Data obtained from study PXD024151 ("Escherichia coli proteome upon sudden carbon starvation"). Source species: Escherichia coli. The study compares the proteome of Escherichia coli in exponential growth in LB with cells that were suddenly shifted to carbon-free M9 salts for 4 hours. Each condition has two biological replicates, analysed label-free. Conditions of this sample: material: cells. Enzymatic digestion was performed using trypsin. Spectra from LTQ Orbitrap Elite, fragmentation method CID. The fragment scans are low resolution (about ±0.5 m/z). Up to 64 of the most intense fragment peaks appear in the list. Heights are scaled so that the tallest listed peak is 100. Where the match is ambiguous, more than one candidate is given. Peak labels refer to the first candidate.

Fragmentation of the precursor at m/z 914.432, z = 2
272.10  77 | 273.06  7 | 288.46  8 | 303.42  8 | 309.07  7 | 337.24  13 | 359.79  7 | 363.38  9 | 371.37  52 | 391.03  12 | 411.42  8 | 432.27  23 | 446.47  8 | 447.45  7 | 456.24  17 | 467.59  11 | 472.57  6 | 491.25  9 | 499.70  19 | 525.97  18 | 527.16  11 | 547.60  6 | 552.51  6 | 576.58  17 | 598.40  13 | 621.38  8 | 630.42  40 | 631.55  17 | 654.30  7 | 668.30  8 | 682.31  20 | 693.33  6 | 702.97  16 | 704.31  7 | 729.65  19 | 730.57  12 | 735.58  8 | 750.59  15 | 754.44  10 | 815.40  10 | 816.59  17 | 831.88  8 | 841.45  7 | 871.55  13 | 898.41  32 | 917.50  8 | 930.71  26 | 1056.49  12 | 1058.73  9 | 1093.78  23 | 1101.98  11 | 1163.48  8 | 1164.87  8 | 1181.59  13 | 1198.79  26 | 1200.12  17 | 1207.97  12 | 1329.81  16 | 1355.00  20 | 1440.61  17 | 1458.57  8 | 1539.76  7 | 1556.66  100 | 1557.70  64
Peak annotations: nothing assigned
Candidate peptides: no peptide assigned
Observed mass: 1826.849 Da